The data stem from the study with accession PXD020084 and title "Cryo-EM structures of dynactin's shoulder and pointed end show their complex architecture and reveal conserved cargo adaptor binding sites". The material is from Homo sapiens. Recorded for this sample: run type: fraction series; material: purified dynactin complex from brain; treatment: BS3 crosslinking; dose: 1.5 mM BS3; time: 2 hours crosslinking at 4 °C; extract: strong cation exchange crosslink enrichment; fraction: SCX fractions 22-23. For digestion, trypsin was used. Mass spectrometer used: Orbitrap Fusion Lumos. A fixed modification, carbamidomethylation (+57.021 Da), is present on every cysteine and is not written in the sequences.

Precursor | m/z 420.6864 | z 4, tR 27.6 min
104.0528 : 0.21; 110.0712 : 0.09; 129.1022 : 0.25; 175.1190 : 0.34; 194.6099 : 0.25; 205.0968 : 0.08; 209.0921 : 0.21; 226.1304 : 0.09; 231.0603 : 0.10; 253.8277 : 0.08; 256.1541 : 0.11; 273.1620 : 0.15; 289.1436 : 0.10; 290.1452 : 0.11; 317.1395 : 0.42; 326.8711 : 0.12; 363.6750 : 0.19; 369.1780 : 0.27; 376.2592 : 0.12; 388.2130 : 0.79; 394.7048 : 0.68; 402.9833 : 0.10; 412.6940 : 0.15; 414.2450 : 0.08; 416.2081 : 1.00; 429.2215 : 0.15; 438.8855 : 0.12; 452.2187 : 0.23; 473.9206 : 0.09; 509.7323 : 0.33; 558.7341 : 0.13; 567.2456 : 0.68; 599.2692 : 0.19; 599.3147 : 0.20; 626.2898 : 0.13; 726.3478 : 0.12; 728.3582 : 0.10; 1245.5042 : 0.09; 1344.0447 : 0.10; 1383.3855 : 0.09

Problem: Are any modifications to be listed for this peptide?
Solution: Nope.

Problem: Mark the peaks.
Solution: 175.1190 = y1, 290.1452 = y2, 273.1620 = y4(2+), 394.7048 = y6(2+), 452.2187 = y7(2+), 509.7323 = y8(2+), 567.2456 = y9(2+), 317.1395 = b2, 416.2081 = b3, 429.2215 = y3-NH3, 558.7341 = y9-NH3(2+), 289.1436 = a2, 388.2130 = a3, 231.0603 = DD internal, 104.0528 = Imm-M

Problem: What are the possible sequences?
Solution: RCVMDDDNEVRDR [almost certain]

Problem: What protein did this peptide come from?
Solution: Coatomer subunit gamma-1 (COPG1, Q9Y678), residues 515 to 527.

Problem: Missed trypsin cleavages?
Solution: 2 in total, after R1 and R11.

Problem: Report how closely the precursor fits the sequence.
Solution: The mass error is +0.8 ppm, as the calculated m/z is 420.6861.

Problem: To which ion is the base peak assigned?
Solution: The annotation at m/z 416.2081 is b3, which stands for the first 3 residues (RCV), charge 1+.